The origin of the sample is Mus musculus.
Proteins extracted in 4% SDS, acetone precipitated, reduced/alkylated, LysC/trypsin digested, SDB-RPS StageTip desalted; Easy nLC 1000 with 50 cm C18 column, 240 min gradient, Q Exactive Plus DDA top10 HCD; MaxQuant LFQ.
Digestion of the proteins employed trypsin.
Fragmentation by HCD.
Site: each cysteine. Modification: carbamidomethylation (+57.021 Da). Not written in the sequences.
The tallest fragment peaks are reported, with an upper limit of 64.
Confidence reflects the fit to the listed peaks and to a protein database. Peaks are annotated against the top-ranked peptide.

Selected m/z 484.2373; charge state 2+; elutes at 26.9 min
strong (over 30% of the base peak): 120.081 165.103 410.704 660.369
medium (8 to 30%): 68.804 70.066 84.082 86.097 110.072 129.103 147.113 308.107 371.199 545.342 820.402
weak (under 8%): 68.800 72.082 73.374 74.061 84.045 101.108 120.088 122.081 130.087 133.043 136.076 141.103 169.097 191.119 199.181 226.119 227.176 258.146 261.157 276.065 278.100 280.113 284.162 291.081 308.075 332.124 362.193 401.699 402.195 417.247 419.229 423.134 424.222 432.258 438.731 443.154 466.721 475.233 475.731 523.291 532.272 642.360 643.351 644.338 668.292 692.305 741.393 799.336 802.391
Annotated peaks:
147.113,y1 +K
432.258,y3 +RE
545.342,y4 +I
660.369,y5 +D
820.402,y6 +C
410.704,y6(2+)
308.107,b2 +FC
423.134,b3 +D
129.103,y1-H2O
130.087,y1-NH3
258.146,y2-H2O
642.360,y5-H2O
802.391,y6-H2O
401.699,y6-H2O(2+)
280.113,a2
475.233,precursor-H2O(2+)
276.065,internal CD
84.045,imm(E-H2O)
84.082,imm(K-NH3)
86.097,imm(L/I)
101.108,imm(K)
120.081,imm(F)
133.043,imm(C(cam))
Putative peptide: FCDIREK - 99%
Error: +0.8 ppm
Matched intensity: 58%
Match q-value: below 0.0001
Organism: Mus musculus